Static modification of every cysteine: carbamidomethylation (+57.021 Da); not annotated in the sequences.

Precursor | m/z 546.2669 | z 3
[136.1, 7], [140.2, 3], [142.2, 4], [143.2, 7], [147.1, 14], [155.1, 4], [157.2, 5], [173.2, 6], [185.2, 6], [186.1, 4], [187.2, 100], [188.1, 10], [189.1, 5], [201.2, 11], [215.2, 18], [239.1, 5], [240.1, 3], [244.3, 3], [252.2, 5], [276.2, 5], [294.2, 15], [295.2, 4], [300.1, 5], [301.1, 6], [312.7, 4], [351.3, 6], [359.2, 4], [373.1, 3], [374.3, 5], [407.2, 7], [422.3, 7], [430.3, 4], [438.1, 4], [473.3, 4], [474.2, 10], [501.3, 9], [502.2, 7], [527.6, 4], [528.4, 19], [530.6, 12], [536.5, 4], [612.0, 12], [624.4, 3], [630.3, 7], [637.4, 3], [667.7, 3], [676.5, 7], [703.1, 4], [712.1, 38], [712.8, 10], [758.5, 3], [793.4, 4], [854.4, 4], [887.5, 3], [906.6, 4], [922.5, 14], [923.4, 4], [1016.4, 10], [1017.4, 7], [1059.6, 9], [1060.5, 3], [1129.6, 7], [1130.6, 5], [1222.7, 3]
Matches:
1. TLAEYHEQEEIFK (very strong)
Modifications: none
Theoretical neutral mass: 1635.7781 Da
Precursor mass error: +0.5 ppm
Backbone bonds with an ion: 10 of 12
Peptide ends: one end was not made by the enzyme
Annotated peaks: 187.2 a2, 712.1 y11++, 215.2 b2, 294.2 y2, 922.5 y7, 147.1 y1, 530.6 y8++, 612.0 y9++, 1059.6 y8, 407.2 y3, 136.1 imm. Y, 676.5 y10++, 276.2 y2-H2O, 536.5 y4, 793.4 y6, 923.4 y7 isotope, 1222.7 y9, 1060.5 y8 isotope

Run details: The analysed material came from Homo sapiens. Sample details: strain: HEK293T; material: cells; treatment: tandem affinity purification with SFB-TLK1 bait; extract: streptavidin and S-protein affinity purified complexes. Enzyme: trypsin. For these measurements the instrument was Orbitrap Fusion Lumos. MS2 resolution: low (0.5 m/z tolerance).